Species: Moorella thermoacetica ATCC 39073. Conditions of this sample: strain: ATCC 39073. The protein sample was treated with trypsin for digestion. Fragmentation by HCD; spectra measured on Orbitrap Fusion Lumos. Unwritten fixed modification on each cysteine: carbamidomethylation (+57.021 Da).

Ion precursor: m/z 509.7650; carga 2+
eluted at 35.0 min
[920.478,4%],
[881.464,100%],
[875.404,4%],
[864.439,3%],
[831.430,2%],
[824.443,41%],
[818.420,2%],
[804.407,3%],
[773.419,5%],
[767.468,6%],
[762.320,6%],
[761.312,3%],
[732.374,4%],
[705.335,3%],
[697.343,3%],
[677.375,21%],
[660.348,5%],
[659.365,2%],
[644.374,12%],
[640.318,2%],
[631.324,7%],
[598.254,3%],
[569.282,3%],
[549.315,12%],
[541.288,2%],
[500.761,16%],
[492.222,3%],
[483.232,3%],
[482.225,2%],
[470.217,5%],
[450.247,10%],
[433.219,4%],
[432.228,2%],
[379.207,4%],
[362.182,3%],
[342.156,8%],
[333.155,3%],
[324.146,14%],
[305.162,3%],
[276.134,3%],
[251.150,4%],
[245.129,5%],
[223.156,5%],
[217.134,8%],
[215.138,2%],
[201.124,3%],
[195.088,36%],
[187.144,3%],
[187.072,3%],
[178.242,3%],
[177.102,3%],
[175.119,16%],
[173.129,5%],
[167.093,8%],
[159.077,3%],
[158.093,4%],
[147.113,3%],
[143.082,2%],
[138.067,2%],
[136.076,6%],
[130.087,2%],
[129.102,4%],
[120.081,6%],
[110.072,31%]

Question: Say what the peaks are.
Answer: {"Imm-H": 110.072, "Imm-F": 120.081, "y1-NH3": 158.093, "a2": 167.093, "y1": 175.119, "b2": 195.088, "internal FQ": 276.134, "y2-NH3": 305.162, "b3-H2O": 324.146, "internal GFQ": 333.155, "b3": 342.156, "y3-NH3": 362.182, "y3": 379.207, "internal GFQV": 432.228, "y4-NH3": 433.219, "y4": 450.247, "b4": 470.217, "precursor-H2O++": 500.761, "a5": 541.288, "y5": 549.315, "b5": 569.282, "b6": 640.318, "y6-NH3": 660.348, "y6": 677.375, "b7": 697.343, "y7": 824.443, "y8-NH3": 864.439, "y8": 881.464}

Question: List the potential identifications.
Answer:
  HGFQVAGFR 0.99